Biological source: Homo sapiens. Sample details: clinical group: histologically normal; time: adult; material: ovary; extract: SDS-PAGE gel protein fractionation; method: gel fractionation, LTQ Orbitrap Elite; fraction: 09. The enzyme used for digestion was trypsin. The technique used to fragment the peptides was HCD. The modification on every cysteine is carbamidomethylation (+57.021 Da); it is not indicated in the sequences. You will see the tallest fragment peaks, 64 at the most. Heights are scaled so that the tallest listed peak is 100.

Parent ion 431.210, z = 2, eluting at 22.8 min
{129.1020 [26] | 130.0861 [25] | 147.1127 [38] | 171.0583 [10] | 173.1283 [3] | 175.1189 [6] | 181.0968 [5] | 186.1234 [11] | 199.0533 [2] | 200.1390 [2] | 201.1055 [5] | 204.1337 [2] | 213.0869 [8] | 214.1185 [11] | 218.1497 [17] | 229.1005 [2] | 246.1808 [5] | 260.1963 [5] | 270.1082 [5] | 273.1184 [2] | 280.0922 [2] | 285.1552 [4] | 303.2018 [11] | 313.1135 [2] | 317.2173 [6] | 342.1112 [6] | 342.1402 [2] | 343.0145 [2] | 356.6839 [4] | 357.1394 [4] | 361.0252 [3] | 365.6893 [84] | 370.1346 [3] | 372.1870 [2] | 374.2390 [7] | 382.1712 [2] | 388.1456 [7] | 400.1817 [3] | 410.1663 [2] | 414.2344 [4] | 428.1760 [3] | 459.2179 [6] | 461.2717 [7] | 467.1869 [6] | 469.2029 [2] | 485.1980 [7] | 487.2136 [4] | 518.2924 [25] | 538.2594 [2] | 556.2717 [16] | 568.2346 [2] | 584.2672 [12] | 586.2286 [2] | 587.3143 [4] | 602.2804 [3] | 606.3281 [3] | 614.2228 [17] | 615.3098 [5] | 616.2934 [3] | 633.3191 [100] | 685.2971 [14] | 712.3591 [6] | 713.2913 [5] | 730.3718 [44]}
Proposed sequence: MPN[Deamidated]GSAGVK, probability 99%
Elemental formula: C35H60N10O13S; Intensity explained: 66%; Protein: Heat shock 70 kDa protein 4L (HSPA4L, O95757); Species: Homo sapiens; Precursor neutral mass: 860.405 Da
Annotation:
m/z 147.11: y1
m/z 246.18: y2
m/z 303.20: y3
m/z 374.24: y4
m/z 461.27: y5
m/z 518.29: y6
m/z 633.32: y7
m/z 730.37: y8
m/z 365.69: y8++
m/z 229.10: b2
m/z 129.10: y1-H2O
m/z 130.09: y1-NH3
m/z 615.31: y7-H2O
m/z 616.29: y7-NH3
m/z 712.36: y8-H2O
m/z 356.68: y8-H2O++
m/z 201.11: a2
m/z 213.09: PN[Deamidated] internal
m/z 270.11: PN[Deamidated]G internal
m/z 273.12: GSAG internal
m/z 357.14: PN[Deamidated]GS internal
m/z 428.18: PN[Deamidated]GSA internal
m/z 485.20: PN[Deamidated]GSAG internal